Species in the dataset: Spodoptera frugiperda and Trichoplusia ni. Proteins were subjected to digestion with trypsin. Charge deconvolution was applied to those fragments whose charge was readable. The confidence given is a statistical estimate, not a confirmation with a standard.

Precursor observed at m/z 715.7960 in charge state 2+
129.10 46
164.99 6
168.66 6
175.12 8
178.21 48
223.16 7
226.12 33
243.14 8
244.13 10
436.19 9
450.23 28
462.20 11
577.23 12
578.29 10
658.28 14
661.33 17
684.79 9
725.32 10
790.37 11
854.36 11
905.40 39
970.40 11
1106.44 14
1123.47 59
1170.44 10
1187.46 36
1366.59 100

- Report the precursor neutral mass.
  Mass (neutral) 1429.577 Da, computed as (m/z − 1.00728) × 2.

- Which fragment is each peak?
  y1 +R 175.12
y4 +SST 450.23
y5 +Q 578.29
y6 +M[Oxidation] 725.32
y7 +E 854.36
y9 +W[Dioxidation]D 1187.46
y10++ +K 658.28
b2 +DK 244.13
b3 +W[Dioxidation] 462.20
b4 +D 577.23
y6-CH4SO 661.33
y7-CH4SO 790.37
y8-CH4SO 905.40
y9-CH4SO 1123.47
y9-NH3 1170.44
b2-H2O 226.12

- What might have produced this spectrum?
  1) DKW[Dioxidation]DEM[Oxidation]QSSTR: 90%

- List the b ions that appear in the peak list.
  b2, b3 and b4.